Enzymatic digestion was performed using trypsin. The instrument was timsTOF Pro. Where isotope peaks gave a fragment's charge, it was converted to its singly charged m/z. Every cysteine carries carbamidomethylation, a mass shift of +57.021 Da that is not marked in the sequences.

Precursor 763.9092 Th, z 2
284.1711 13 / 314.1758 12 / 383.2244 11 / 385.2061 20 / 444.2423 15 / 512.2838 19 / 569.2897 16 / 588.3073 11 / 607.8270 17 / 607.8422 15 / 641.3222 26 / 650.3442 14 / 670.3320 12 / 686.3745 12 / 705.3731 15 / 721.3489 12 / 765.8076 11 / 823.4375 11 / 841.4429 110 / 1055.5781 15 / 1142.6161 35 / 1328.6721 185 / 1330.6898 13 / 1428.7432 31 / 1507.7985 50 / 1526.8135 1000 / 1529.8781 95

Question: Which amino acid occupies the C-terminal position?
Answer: Lysine, i.e. K.

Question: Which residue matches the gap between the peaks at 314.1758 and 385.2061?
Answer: The match is alanine (A): gap 71.0303, residue mass 71.0371.

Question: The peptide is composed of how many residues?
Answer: 13 residues in total.

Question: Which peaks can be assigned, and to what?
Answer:
- y2, 284.1711
- y4, 512.2838
- y5, 641.3222
- y7, 841.4429
- y8, 1055.5781
- y9, 1142.6161
- y11, 1328.6721
- b3, 314.1758
- b4, 385.2061
- b6, 686.3745
- y7-H2O, 823.4375
- y12-H2O²⁺, 705.3731
- p, 1526.8135

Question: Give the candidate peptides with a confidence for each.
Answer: VVDASK(hib)SIEEVHK [probable, 90%]